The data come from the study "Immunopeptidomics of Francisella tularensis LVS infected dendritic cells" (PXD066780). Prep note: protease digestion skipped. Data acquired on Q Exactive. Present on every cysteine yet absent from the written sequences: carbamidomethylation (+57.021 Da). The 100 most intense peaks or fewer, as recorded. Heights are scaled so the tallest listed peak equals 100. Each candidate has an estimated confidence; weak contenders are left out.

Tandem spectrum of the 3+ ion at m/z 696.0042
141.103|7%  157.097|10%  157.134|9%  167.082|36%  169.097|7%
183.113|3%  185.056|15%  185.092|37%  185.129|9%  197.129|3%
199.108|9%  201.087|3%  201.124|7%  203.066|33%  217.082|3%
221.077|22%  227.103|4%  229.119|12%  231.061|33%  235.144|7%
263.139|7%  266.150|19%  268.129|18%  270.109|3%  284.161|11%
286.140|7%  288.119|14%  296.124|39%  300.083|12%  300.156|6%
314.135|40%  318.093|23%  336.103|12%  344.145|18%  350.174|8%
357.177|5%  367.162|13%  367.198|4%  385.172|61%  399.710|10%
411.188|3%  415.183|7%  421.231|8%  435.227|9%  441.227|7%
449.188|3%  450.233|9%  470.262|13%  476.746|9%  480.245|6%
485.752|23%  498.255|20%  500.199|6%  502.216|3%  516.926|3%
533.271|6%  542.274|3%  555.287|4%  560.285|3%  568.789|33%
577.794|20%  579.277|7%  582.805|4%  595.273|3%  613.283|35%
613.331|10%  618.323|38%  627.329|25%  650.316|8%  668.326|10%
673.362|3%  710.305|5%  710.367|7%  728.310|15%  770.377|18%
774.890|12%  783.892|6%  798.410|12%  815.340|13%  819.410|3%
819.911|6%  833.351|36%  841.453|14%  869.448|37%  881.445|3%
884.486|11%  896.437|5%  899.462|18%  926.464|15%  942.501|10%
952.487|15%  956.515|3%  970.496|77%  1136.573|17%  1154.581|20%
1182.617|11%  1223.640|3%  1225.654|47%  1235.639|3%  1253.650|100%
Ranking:
- APETRSQVTPSVPSEALDDS (prob. 0.99)
Modified residues: none; Elemental formula: C86H140N24O36; Calculated monoisotopic mass: 2084.9862 Da; Mass error: +2.2 ppm; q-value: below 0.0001; Neutral mass: 2084.991 Da; Stretches of unproven order: A1-P2, E3-R5, S6-Q7, P10-S11, P13-E15, D19-S20
Explained peaks:
  221.077 y2
  336.103 y3
  449.188 y4
  833.351 y8
  169.097 b2
  555.287 b5
  770.377 b7
  869.448 b8
  435.227 b8(2+)
  970.496 b9
  485.752 b9(2+)
  1154.581 b11
  577.794 b11(2+)
  1253.650 b12
  627.329 b12(2+)
  783.892 b15(2+)
  819.410 b16(2+)
  203.066 y2-H2O
  318.093 y3-H2O
  502.216 y5-H2O
  815.340 y8-H2O
  952.487 b9-H2O
  476.746 b9-H2O(2+)
  1136.573 b11-H2O
  568.789 b11-H2O(2+)
  1235.639 b12-H2O
  618.323 b12-H2O(2+)
  710.367 b14-H2O(2+)
  774.890 b15-H2O(2+)
  141.103 a2
  841.453 a8
  942.501 a9
  1225.654 a12
  157.097 int PS-CO
  157.134 int AL-CO
  167.082 int PS-H2O
  183.113 int VT-H2O
  185.092 int PS
  185.129 int AL
  197.129 int VP
  199.108 int TP
  201.087 int EA
  201.124 int VT
  217.082 int SE
  227.103 int PE
  229.119 int LD
  231.061 int DD
  266.150 int PSV-H2O
  268.129 int TPS-H2O
  270.109 int SEA-H2O
  284.161 int PSV
  286.140 int TPS
  288.119 int SEA
  296.124 int PSE-H2O
  300.156 int ALD
  314.135 int PSE
  344.145 int LDD
  385.172 int PSEA
  415.183 int ALDD
  498.255 int PSEAL
  613.283 int PSEALD